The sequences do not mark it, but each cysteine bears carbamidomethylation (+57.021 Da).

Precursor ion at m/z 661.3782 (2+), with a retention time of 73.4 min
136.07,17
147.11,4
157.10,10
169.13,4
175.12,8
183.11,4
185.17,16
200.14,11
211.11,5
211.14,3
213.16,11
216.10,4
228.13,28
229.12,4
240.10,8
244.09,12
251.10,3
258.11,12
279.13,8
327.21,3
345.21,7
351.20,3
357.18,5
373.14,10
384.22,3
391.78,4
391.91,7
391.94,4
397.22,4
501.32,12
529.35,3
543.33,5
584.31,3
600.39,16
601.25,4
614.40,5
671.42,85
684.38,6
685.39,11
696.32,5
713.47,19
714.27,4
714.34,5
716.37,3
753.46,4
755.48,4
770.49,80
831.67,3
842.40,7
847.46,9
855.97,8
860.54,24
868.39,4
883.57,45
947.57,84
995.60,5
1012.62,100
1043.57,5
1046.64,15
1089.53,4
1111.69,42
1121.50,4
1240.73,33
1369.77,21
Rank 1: SSTVSFIAQLLR - 99%
Mods: none
Formula: C59H100N16O18
Explained intensity: 20%
Precursor neutral mass: 1320.742 Da
Ions assigned: 947.57 y8, 860.54 y7, 713.47 y6, 600.39 y5, 1046.64 y9, 258.11 b3-H2O, 175.12 y1, 357.18 b4-H2O, 529.35 y4

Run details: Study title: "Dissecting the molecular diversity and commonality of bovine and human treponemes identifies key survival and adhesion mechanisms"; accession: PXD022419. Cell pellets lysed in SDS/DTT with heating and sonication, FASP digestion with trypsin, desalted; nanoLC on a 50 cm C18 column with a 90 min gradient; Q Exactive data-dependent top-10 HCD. Recorded for this sample: organism: Treponema phagedenis; material: cell pellet. The digest was prepared with trypsin. MS instrument: Q Exactive.